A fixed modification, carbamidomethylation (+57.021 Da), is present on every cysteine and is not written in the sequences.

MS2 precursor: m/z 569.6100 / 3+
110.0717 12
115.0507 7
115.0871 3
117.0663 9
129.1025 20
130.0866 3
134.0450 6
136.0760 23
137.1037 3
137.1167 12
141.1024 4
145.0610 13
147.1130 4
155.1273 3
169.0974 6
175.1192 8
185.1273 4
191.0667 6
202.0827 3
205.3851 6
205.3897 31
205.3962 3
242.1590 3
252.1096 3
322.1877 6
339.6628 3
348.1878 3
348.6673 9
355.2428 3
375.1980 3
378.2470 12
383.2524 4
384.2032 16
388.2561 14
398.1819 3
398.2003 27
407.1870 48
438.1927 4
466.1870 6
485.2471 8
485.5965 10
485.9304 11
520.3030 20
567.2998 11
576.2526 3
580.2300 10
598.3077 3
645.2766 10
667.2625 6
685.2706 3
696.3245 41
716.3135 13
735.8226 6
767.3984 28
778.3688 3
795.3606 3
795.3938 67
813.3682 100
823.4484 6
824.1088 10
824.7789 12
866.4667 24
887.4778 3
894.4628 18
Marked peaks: 147.11 y1 +K, 348.19 y3 +NS, 485.25 y4 +H, 645.28 y5 +C, 716.31 y6 +A, 813.37 y7 +P, 407.19 y7^2+, 696.32 b6, 348.67 b6^2+, 795.39 b7 +V, 398.20 b7^2+, 894.46 b8 +V, 129.10 y1-H2O, 130.09 y1-NH3, 795.36 y7-H2O, 398.18 y7-H2O^2+, 339.66 b6-H2O^2+, 778.37 b7-NH3, 767.40 a7, 866.47 a8, 141.10 internal-PA-CO, 169.10 internal-PA, 202.08 internal-NS, 252.11 internal-HN, 466.19 internal-PACH, 580.23 internal-PACHN, 667.26 internal-PACHNS, 110.07 immonium H
Proposed peptide: QRCPPGVVPACHNSK
Certainty: near certain
PTMs: only the fixed ones
Formula: C70H115N25O21S2
Backbone bonds with an ion: 8 of 14
Taxon: Homo sapiens
Order taken from the database: Q1-G6, N13-S14

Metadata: Sample origin: Homo sapiens. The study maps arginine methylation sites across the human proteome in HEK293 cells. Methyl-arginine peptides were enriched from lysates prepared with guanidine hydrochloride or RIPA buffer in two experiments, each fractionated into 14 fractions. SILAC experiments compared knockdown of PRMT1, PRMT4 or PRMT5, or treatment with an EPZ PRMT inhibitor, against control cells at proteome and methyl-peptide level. The sample: strain: HEK293; material: cells; method: SILAC labelling; fraction: 01. enzyme=trypsin. MS/MS fragmentation: HCD.